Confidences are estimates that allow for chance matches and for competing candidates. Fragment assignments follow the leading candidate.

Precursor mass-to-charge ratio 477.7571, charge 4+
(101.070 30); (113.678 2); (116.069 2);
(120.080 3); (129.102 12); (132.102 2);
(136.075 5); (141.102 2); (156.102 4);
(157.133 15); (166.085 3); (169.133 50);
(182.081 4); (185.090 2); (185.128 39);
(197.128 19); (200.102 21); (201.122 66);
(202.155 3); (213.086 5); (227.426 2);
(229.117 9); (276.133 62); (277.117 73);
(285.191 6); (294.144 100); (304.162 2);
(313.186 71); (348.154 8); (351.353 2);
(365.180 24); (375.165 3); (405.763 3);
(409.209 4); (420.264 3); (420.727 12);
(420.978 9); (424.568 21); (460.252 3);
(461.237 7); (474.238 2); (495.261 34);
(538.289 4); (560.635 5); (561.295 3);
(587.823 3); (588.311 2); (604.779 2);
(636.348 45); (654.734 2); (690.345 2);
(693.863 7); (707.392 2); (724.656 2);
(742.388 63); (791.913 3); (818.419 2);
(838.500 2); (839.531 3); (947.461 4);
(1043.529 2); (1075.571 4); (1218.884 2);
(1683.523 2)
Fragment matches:
304.162  y2 +ER
561.295  y4 +KE
690.345  y5 +E
474.238  y7^2 +EK
1075.571  y8 +K
538.289  y8^2
587.823  y9^2 +V
636.348  y10^2 +P
424.568  y10^3
693.863  y11^2 +D
742.388  y12^2 +P
495.261  y12^3
560.635  y14^3 +PV
420.727  y14^4
229.117  b2 +DI
201.122  a2
409.209  internal PVPD
420.978  y14^4 iso1
What it could be:
- DIPVPDPVKEKEKEER 99%
Modified residues: none
Precursor mass error: -0.4 ppm
Bonds covered: 10 of 15
Protein's organism: Homo sapiens
Residues whose order the peaks leave open: D1-I2, P3-V4, E10-K11, K13-E14, E15-R16

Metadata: Source species: Homo sapiens. Precursor fragmentation: HCD.